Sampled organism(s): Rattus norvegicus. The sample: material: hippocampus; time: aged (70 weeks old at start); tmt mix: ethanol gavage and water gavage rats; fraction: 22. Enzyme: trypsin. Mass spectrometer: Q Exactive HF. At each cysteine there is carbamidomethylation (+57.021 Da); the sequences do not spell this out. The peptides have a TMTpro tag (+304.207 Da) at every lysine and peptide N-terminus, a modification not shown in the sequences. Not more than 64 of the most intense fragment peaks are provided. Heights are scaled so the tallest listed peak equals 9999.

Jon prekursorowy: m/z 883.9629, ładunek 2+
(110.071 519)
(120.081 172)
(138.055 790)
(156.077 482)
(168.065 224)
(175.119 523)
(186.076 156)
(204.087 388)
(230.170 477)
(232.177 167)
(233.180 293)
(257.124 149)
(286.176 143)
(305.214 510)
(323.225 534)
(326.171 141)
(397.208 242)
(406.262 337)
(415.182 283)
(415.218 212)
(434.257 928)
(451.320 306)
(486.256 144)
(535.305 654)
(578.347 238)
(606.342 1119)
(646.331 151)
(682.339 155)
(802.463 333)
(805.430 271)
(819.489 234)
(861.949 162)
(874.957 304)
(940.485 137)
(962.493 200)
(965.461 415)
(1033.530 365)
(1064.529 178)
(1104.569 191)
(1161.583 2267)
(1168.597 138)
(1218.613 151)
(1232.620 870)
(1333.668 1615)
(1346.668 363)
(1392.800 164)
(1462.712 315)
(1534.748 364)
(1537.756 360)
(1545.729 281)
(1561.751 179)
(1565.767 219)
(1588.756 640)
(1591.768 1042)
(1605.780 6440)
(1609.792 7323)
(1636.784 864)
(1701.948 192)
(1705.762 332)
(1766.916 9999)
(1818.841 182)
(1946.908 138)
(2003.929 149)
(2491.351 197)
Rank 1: ETAPVCAANQVFR (prob. 99%)
PTMs: only the fixed ones
Formula: C70[13C]7H124N20[15N]2O23S
Matched intensity: 46%
Marked peaks: 175.119 -> y1; 805.430 -> y7; 965.461 -> y8; 1064.529 -> y9; 1161.583 -> y10; 1232.620 -> y11; 1333.668 -> y12; 434.257 -> b1; 535.305 -> b2; 606.342 -> b3; 802.463 -> b5; 962.493 -> b6; 1033.530 -> b7; 1104.569 -> b8; 1218.613 -> b9; 1346.668 -> b10; 646.331 -> y5-NH3; 406.262 -> a1; 578.347 -> a3; 874.957 -> p-H2O^2; 1766.916 -> p; 257.124 -> AAN internal; 120.081 -> immonium F; 305.214 -> whole tag